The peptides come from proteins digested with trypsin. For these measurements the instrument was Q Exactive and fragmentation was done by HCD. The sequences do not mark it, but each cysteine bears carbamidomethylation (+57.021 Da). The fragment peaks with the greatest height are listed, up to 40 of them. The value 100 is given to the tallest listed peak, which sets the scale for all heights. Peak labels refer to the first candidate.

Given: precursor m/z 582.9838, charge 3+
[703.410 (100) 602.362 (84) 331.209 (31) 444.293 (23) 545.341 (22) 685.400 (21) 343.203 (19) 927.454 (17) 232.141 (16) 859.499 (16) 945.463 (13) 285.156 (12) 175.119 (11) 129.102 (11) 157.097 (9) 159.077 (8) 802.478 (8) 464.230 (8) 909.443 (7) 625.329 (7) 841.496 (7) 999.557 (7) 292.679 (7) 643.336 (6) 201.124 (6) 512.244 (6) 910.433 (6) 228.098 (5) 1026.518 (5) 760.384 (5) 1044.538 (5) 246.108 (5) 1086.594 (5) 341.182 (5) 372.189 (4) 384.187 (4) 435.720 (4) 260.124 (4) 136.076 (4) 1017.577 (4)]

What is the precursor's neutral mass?
1745.930 Da, which is the difference m/z − 1.00728 multiplied by 3.

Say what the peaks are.
175.119: y1
232.141: y2
331.209: y3
444.293: y4
545.341: y5
602.362: y6
703.410: y7
802.478: y8
859.499: y9
1017.577: y11
157.097: b2
285.156: b3
372.189: b4
643.336: b7
945.463: b11
1044.538: b12
292.679: y6-H2O(2+)
685.400: y7-H2O
343.203: y7-H2O(2+)
841.496: y9-H2O
999.557: y11-H2O
1086.594: y12-H2O
512.244: b6-H2O
625.329: b7-H2O
927.454: b11-H2O
1026.518: b12-H2O
129.102: a2
159.077: internal GT
201.124: internal LS
228.098: internal SGT-H2O
246.108: internal SGT
260.124: internal TGT

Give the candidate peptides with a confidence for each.
VGQSGTLSGTGVTGTLVGR
P(correct): 99%
Could also be: n/a

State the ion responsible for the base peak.
Peak m/z 703.410 -> y7: the last 7 residues (TGTLVGR), charge 1+.

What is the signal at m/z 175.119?
The m/z 175.119 peak is y1, meaning the last residue (R), charge 1+.